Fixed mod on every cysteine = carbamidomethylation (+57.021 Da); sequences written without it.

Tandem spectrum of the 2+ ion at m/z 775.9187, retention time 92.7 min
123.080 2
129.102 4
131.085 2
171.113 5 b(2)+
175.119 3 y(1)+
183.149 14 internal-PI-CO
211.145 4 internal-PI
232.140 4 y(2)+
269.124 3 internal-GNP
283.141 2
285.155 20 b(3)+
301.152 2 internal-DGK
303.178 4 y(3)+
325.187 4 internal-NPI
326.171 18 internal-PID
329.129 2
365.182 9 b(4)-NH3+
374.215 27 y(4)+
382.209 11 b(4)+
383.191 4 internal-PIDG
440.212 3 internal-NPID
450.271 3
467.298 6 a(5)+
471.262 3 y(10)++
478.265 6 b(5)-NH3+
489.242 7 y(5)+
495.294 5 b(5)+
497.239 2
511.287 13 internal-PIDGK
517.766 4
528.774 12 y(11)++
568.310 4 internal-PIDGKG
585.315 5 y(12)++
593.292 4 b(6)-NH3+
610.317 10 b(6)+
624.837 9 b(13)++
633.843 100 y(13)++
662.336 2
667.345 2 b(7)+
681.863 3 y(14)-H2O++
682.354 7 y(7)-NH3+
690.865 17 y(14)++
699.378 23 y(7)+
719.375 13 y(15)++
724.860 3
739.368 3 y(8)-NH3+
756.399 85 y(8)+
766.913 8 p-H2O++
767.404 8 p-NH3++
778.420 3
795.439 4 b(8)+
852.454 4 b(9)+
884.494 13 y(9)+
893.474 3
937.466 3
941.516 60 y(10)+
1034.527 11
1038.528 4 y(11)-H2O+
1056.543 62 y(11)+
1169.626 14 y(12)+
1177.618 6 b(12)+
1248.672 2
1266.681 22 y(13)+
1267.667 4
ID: LGNPIDGKGPIDAAGR
Match probability: 0.99
Calculated monoisotopic mass: 1549.8213 Da | Taxon: Saccharomyces cerevisiae

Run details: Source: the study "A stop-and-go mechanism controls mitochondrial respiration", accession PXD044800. Source organism: Saccharomyces cerevisiae. Sample details: material: mitochondria. Digestion protease: trypsin. What were the spectra measured on? Orbitrap Exploris 480.